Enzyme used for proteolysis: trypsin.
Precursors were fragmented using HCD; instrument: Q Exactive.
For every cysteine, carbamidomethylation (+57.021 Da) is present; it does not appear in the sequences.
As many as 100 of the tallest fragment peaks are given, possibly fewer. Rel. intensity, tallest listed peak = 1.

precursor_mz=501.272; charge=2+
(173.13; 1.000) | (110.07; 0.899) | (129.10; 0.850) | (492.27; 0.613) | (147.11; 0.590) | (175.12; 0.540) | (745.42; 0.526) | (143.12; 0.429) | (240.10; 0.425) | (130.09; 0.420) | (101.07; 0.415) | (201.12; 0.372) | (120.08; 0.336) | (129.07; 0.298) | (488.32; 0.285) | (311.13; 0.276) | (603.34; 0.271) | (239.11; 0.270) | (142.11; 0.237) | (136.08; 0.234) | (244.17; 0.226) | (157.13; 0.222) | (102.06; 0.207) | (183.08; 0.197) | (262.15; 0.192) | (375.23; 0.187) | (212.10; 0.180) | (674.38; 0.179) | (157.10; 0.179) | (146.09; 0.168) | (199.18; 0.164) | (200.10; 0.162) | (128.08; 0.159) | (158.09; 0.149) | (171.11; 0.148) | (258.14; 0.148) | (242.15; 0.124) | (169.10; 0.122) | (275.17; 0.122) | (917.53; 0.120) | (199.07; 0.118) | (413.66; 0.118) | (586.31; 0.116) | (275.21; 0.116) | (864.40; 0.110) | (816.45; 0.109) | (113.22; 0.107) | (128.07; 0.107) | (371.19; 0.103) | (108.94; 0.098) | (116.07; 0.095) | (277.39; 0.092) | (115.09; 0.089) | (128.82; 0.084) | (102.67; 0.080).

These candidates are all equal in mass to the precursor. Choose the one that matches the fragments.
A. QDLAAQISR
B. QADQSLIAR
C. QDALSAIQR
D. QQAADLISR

The peptide is QQAADLISR (D). Count of matched b and y ions: 3 for A, 2 for B, 1 for C and 7 for D.

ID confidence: firm
Marked peaks:
  101.07 a1
  158.09 y1-17
  175.12 y1
  239.11 b2-18
  240.10 b2-17
  262.15 y2
  311.13 b3-17
  371.19 int(AADL)
  375.23 y3
  488.32 y4
  492.27 precursor-18^2
  603.34 y5
  674.38 y6
  745.42 y7